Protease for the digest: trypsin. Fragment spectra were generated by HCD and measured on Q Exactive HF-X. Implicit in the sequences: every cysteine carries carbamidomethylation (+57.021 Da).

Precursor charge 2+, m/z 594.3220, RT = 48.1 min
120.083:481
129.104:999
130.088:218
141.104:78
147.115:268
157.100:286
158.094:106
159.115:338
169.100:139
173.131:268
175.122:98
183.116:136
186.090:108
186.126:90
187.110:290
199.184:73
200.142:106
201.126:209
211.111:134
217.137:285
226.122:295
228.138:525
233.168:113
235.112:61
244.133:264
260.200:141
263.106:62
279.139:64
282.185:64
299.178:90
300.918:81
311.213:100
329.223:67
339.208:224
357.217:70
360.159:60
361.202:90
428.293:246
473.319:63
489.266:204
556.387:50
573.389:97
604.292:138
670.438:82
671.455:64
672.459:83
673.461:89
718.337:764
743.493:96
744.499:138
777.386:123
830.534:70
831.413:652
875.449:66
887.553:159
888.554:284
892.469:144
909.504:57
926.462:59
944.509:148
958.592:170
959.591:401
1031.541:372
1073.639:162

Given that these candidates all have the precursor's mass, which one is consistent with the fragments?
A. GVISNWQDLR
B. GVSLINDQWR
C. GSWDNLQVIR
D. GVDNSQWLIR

GVSLINDQWR (B).

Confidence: 0.99
Interpreted peaks: [(175.122, "y1"), (361.202, "y2"), (489.266, "y3"), (604.292, "y4"), (718.337, "y5"), (831.413, "y6"), (944.509, "y7"), (1031.541, "y8"), (157.100, "b2"), (244.133, "b3"), (357.217, "b4"), (158.094, "y1-NH3"), (226.122, "b3-H2O"), (339.208, "b4-H2O"), (129.104, "a2"), (329.223, "a4")]